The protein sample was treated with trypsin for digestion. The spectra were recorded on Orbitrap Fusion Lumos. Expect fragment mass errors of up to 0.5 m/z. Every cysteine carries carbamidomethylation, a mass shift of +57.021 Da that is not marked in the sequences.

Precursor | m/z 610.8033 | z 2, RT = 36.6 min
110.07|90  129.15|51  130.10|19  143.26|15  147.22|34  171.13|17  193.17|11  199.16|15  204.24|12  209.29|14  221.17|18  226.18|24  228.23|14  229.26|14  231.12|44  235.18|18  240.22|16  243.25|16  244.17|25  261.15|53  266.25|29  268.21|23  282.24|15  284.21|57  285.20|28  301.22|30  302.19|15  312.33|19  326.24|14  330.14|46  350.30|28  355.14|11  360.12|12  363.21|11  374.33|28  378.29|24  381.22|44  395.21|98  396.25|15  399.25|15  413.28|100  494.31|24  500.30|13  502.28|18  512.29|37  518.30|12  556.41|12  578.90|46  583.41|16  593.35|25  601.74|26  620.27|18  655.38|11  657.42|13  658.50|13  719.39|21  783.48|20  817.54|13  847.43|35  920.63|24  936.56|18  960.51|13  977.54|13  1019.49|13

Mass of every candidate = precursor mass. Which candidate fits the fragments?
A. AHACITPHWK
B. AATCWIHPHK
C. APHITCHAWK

Pick B, AATCWIHPHK. Matching b and y ions: 2 for A, 8 for B and 2 for C.

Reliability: almost certain
Peak labels:
147.22	y1
284.21	y2
381.22	y3
518.30	y4
817.54	y6
977.54	y7
143.26	b2
244.17	b3
129.15	y1-H2O
266.25	y2-H2O
363.21	y3-H2O
500.30	y4-H2O
960.51	y7-NH3
226.18	b3-H2O
601.74	parent-H2O²⁺
110.07	imm. H